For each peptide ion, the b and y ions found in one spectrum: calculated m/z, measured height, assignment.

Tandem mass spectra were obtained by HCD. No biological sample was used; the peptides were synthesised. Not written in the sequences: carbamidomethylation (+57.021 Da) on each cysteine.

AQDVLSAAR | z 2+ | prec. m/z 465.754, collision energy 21
175.119	12	y1
200.103	55	b2
315.130	44	b3
404.225	29	y4
414.198	8	b4
517.309	44	y5
616.378	37	y6
731.405	100	y7

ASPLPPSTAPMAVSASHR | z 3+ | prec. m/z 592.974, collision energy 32
159.076	3	b2
175.119	9	y1
256.129	6	b3
279.143	2	y5++
328.677	2	y6++
369.213	2	b4
399.210	3	y3
470.247	28	y4
478.243	5	y9++
557.279	15	y5
564.285	1	y11++
656.327	13	y13++
704.854	100	y14++
727.385	5	y7
761.396	2	y15++
858.425	2	y8
955.478	13	y9
1026.515	1	y10
1214.595	2	y12
1311.647	1	y13

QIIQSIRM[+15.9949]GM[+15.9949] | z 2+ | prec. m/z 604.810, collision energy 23
166.053	17	y1
223.075	10	y2
242.150	91	b2
355.234	37	b3
370.110	17	y3
427.697	39	y7++
483.293	13	b4
484.239	50	y8++
493.776	1	b8++
522.287	4	b9++
526.211	78	y4
540.781	4	y9++
570.325	7	b5
639.295	29	y5
683.409	4	b6
726.327	100	y6
839.510	7	b7
854.386	83	y7
967.470	96	y8
986.545	4	b8
1043.567	6	b9
1080.554	3	y9

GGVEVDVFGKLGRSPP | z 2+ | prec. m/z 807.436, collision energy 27
116.071	32	y1
213.123	67	y2
300.155	35	y3
343.161	50	b4
513.278	51	y5
626.362	41	y6
700.880	33	y13++
701.378	41	b14++
750.414	41	y14++
811.478	69	y8
958.547	100	y9
1172.642	75	y11
1401.749	35	b14

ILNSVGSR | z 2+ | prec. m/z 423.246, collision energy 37
175.119	17	y1
227.175	12	b2
262.151	3	y2
319.172	18	y3
341.218	1	b3
418.241	15	y4
505.273	32	y5
619.316	100	y6
732.400	32	y7

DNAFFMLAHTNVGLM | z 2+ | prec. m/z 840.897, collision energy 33
150.058	34	y1
230.077	100	b2
263.142	15	y2
301.114	93	b3
320.164	4	y3
419.232	3	y4
448.183	20	b4
595.251	7	b5
726.292	4	b6
771.382	11	y7
839.376	3	b7
842.419	9	y8
910.413	3	b8
955.503	7	y9
1047.472	5	b9
1086.543	12	y10
1148.519	6	b10
1233.612	14	y11
1262.562	12	b11
1361.631	7	b12
1380.680	6	y12
1418.652	17	b13

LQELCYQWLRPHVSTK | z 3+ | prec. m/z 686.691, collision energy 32
147.113	96	y1
242.150	100	b2
248.160	17	y2
335.193	60	y3
371.193	36	b3
434.261	29	y4
469.283	12	y8++
626.352	20	y10++
668.373	49	y6
707.883	25	y11++
787.898	31	y12++
824.474	34	y7
844.440	32	y13++
908.962	37	y14++
937.558	29	y8
1123.637	34	y9
1251.696	18	y10

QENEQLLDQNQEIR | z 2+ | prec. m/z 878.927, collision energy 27
175.119	18	y1
258.108	17	b2
288.203	15	y2
372.151	17	b3
417.246	13	y3
501.194	16	b4
545.304	12	y4
564.804	1	y9++
628.833	3	y10++
629.253	11	b5
659.347	21	y5
693.355	1	y11++
742.337	12	b6
750.376	3	y12++
787.406	36	y6
855.421	6	b7
902.433	100	y7
970.448	3	b8
1015.517	93	y8
1098.506	2	b9
1128.601	57	y9
1212.549	2	b10
1256.659	22	y10
1340.608	1	b11
1385.702	10	y11
1469.650	1	b12
1499.745	17	y12
1582.734	2	b13
1628.787	1	y13

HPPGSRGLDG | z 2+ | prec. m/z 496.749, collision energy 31
191.066	1	y2
235.119	35	b2
332.172	1	b3
379.693	20	y8++
401.720	1	b8++
428.220	100	y9++
459.233	3	b9++
604.305	1	y6
661.326	10	y7
758.379	53	y8
855.432	27	y9

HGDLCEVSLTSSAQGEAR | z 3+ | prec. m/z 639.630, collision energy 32
175.119	16	y1
195.088	3	b2
246.156	20	y2
292.118	3	b5++
310.115	6	b3
356.640	13	b6++
375.199	4	y3
406.174	15	b7++
423.199	21	b4
432.220	46	y4
449.690	26	b8++
453.717	4	y9++
510.259	2	y10++
556.756	24	b10++
560.279	40	y5
583.229	30	b5
631.316	56	y6
712.272	92	b6
718.348	66	y7
805.380	100	y8
811.340	55	b7
898.372	49	b8
906.428	84	y9
1011.456	19	b9
1019.512	20	y10
1106.544	26	y11
1112.504	5	b10

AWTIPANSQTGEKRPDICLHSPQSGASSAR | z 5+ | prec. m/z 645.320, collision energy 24
175.119	4	y1
258.124	100	b2
359.171	41	b3
420.220	3	y4
430.715	22	y9++
472.255	10	b4
474.231	8	y10++
548.279	5	y6
635.311	10	y7
656.334	8	y18+++
699.348	2	y19+++
718.355	6	y20+++
735.860	7	y14++
752.038	6	y21+++
763.369	4	y8
793.373	6	y15++
794.724	2	y22+++
819.423	4	b15++
823.735	7	y23+++
860.422	11	y9
861.749	6	y24+++
885.428	7	y25+++
917.779	91	y26+++
947.454	8	y10

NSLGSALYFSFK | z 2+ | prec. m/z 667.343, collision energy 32
147.113	64	y1
202.082	57	b2
294.181	14	y2
315.166	40	b3
381.213	29	y3
510.263	4	y9++
528.282	28	y4
691.345	35	y5
804.429	20	y6
875.466	14	y7
962.498	21	y8
1019.520	100	y9
1132.604	24	y10

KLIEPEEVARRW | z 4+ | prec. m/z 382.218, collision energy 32
242.186	19	b2
344.206	35	y5++
355.270	71	b3
408.727	76	y6++
473.249	83	y7++
484.313	20	b4
521.775	100	y8++

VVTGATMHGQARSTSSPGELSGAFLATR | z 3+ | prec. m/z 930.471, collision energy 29
175.119	8	y1
199.144	27	b2
428.250	6	b5
529.298	7	b6
609.828	13	y12++
735.415	13	y7
786.383	10	b16++
797.397	8	b8
822.447	21	y8
984.484	9	b20++
997.008	41	y20++
1065.538	36	y21++
1121.595	9	y11
1131.058	17	y22++
1181.582	21	y23++
1245.611	12	y25++
1296.135	21	y26++
1296.648	100	b13